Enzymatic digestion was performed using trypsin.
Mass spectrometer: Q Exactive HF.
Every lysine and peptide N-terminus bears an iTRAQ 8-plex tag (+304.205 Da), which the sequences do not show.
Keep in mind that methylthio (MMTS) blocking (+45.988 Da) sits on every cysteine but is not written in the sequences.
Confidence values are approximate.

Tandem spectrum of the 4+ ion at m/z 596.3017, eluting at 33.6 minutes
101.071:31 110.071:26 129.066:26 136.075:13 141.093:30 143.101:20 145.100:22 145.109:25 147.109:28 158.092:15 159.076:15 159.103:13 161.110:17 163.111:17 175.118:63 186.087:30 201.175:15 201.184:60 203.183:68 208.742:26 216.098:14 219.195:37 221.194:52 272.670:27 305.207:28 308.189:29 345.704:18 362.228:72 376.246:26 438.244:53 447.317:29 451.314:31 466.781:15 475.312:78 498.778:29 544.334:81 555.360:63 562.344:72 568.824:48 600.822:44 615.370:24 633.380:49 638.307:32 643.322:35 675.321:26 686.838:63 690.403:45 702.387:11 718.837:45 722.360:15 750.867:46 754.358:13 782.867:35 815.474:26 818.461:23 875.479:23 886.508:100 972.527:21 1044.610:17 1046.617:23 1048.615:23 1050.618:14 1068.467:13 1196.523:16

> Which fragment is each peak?
544.334	b3-H2O
475.312	b2
562.344	b3
362.228	b1
686.838	y10-CH4SO 2+
633.380	b4
568.824	y8-CH4SO 2+
750.867	y12-CH4SO 2+
690.403	b5
718.837	y10 2+
600.822	y8 2+
782.867	y12 2+
643.322	y9-CH4SO 2+
451.314	y1
101.071	imm(Q)
447.317	a2
498.778	y6 2+
305.207	intact tag
675.321	y9 2+
615.370	b4-H2O
875.479	b7
818.461	b6
466.781	y6-CH4SO 2+
722.360	y11-CH4SO 2+
216.098	internal SAG
754.358	y11 2+

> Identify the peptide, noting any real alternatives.
GISAGQGASCGFGM(+15.99)RGQK, probability 99%